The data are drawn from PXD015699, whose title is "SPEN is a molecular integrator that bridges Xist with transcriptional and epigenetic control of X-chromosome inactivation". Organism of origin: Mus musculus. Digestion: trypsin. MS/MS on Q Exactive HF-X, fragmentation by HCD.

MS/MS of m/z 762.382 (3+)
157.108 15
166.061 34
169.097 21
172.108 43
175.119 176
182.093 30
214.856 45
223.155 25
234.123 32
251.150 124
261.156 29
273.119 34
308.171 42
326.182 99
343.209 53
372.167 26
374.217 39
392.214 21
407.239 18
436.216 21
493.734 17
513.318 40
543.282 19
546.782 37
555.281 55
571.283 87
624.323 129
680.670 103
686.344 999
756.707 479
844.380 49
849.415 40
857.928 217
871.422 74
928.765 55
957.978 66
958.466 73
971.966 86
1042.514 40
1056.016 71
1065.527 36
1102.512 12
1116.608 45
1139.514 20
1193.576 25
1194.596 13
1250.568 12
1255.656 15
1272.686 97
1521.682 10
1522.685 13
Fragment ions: y1 +R (175.119), y3 +PA (343.209), y3^2 (172.108), y5 +GI (513.318), y7^2 +PH (374.217), y11 (1193.576), y16^2 (857.928), y19^3 +GER (686.344), b5 (571.283), b10^2 (546.782), b18^2 (971.966), b20^2 +PA (1056.016), y1-H2O (157.108), y3-NH3 (326.182), y16-NH3^2 (849.415), b14-NH3 (1521.682), precursor-NH3^3 (756.707), int(HGI) (308.171), b14-NH3 13C (1522.685)
Likeliest peptide: LDGERPGPNRNNMSPHGIPAR (prob. 0.90)
Modifications: none; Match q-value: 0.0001; Protein: Metastasis-associated protein MTA1 (Mta1, Q8K4B0); Residues: 436-456; Residues the ladder does not order: L1-D2, G3-R5, P6-R10, N11-S14, P15-H16, G17-I18, P19-A20